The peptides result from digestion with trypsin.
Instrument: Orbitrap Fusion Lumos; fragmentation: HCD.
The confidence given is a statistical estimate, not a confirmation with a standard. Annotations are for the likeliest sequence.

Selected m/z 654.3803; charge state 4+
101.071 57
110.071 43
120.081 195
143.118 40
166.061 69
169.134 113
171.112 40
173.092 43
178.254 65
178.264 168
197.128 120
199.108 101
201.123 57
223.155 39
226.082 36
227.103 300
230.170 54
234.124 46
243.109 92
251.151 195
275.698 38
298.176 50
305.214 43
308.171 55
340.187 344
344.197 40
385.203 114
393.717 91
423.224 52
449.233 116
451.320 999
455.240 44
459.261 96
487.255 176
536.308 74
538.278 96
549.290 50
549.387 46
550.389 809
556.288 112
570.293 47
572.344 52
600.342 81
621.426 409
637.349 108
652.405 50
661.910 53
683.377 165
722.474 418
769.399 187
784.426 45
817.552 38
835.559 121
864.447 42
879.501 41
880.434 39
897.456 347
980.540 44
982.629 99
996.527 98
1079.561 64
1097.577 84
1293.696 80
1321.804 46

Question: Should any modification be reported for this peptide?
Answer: Yes. Modification list: a TMTpro tag on K21.

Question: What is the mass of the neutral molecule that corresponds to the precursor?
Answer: Neutral mass = 4 × (m/z − 1.00728) = 2613.492 Da.

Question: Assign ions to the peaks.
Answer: immonium Q 101.071; immonium H 110.071; immonium F 120.081; int. AV-CO 143.118; int. PV-CO 169.134; int. AV 171.112; int. TA 173.092; int. PV 197.128; int. TP 199.108; int. TV 201.123; a(2) 223.155; int. PE 227.103; int. NQ 243.109; b(2) 251.151; y(2)++ 275.698; int. VTP 298.176; intact tag 305.214; b(3) 308.171; int. PEL 340.187; b(7)++ 385.203; int. PVPE 423.224; b(8)++ 449.233; y(1) 451.320; b(4) 455.240; int. PELF 487.255; int. PVPEL 536.308; b(5)-H2O 538.278; b(10)++ 549.290; y(2) 550.389; b(5) 556.288; int. PELFL 600.342; y(3) 621.426; b(6)-H2O 637.349; y(9)-H2O++ 652.405; int. PVPELF 683.377; y(4) 722.474; b(7) 769.399; y(5)-H2O 817.552; y(5) 835.559; b(8)-NH3 880.434; b(8) 897.456; y(6) 982.629; b(9) 996.527; b(10)-H2O 1079.561; b(10) 1097.577; b(12) 1293.696; y(9) 1321.804

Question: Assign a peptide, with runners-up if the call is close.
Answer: IHGFTVNQVTPVPELFLTAVK(tmtpro) (confidence 99%)

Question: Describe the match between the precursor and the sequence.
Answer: The m/z should be 654.3787 in theory, so the error is +2.5 ppm.

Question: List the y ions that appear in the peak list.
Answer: y1, y2, y3, y4, y5, y6 and y9.